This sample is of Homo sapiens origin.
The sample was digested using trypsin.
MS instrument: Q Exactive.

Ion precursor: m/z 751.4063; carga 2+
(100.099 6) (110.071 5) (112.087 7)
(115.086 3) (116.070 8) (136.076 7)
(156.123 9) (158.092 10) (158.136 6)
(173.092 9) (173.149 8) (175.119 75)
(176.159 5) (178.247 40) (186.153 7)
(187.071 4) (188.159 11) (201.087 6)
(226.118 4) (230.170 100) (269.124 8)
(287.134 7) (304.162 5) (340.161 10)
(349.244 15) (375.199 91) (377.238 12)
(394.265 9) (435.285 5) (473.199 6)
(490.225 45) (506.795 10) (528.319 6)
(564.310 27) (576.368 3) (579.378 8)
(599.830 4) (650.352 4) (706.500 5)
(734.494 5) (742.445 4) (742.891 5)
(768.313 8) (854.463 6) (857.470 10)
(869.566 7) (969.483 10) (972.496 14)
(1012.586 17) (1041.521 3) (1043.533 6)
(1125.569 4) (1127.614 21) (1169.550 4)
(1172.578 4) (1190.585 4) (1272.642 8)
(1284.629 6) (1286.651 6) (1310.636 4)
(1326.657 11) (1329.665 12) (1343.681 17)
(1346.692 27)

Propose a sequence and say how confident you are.
[+229.1629]-FK[+229.1629]YDDAER
Estimated confidence: high, 99%

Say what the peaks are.
y1 +R 175.119, y2 +E 304.162, y3 +A 375.199, y4 +D 490.225, y6 +YD 768.313, y7 +K[+229.1629] 1125.569, b1 +[+229.1629]-F 377.238, b2 +K[+229.1629] 734.494, b4 +YD 1012.586, b4^2 506.795, b5 +D 1127.614, b5^2 564.310, b6^2 +A 599.830, y1-NH3 158.092, y2-NH3 287.134, y4-NH3 473.199, a1 349.244, a2 706.500, a3 869.566, precursor-NH3^2 742.891, AE-CO internal 173.092, DA internal 187.071, AE internal 201.087, imm(R-NH3) 112.087, imm(Y) 136.076, tag ion 230.170

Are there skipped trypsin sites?
Yes, 1: after K2.

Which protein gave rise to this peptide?
Elongation factor 1-delta (EEF1D, P29692), residues 16 to 23.

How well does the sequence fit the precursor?
Theoretical m/z 751.4062; mass error +0.1 ppm.

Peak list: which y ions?
y1, y2, y3, y4, y6 and y7.